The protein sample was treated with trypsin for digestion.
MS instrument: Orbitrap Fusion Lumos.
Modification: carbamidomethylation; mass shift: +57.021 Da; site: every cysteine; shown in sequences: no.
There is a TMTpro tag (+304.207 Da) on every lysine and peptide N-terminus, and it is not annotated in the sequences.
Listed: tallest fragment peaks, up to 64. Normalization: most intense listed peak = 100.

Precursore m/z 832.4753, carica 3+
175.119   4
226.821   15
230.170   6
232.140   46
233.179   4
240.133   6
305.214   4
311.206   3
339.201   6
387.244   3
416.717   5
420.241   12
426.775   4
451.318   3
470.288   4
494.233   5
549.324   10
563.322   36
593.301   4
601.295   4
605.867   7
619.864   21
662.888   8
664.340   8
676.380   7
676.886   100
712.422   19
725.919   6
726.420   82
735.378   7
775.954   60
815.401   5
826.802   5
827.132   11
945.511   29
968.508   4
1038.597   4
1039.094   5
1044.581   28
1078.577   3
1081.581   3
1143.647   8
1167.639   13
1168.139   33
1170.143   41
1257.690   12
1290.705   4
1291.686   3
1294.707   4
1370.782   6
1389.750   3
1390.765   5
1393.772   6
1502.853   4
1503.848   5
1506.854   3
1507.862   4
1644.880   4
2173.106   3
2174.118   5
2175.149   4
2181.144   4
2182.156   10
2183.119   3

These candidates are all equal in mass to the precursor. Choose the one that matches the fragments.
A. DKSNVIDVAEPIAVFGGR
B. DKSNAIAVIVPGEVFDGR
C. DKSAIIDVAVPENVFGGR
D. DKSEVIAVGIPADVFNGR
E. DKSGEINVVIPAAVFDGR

Choice E, DKSGEINVVIPAAVFDGR.

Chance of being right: 99%
Peak annotations: 175.119 [y1] | 232.140 [y2] | 494.233 [y4] | 593.301 [y5] | 664.340 [y6] | 735.378 [y7] | 416.717 [y8^2] | 945.511 [y9] | 1044.581 [y10] | 1143.647 [y11] | 1257.690 [y12] | 1370.782 [y13] | 1038.597 [y17^2] | 420.241 [b1] | 426.775 [b2^2] | 470.288 [b3^2] | 563.322 [b5^2] | 619.864 [b6^2] | 676.886 [b7^2] | 726.420 [b8^2] | 775.954 [b9^2] | 815.401 [y8-17] | 826.802 [prec-17^3] | 240.133 [internal PAA] | 339.201 [internal PAAV] | 601.295 [internal PAAVFD] | 305.214 [tag ion] | 827.132 [prec-17^3 M+1] | 1039.094 [y17^2 M+1]